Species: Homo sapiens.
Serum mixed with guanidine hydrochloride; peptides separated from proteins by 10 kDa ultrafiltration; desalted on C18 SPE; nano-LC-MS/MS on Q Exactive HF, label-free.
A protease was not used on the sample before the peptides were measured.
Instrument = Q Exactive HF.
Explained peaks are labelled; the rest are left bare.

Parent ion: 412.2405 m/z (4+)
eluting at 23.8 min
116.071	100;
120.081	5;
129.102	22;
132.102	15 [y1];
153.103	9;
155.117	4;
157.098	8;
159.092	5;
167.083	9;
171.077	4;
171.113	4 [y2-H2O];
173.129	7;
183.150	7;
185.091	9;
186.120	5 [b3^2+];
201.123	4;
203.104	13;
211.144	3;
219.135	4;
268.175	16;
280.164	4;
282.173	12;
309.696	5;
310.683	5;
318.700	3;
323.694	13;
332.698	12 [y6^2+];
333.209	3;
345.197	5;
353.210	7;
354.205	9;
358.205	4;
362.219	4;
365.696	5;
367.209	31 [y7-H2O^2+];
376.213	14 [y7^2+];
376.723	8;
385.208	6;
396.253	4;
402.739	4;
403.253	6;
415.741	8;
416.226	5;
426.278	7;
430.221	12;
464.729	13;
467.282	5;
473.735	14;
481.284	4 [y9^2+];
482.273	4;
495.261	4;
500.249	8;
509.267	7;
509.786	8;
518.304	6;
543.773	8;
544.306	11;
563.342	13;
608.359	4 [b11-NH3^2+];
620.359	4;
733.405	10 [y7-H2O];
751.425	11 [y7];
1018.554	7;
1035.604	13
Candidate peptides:
#1 KNKADKPLSIHPQGI (0.90)
Molecular formula: C73H124N22O21
Calculated monoisotopic mass: 1644.9311 Da
Error: +1.1 ppm
Bonds covered: 5 of 14
From protein: Coagulation factor V (F5, P12259)
Residues whose order the peaks leave open: K1-K3, A4-K6, P7-L8, I10-G14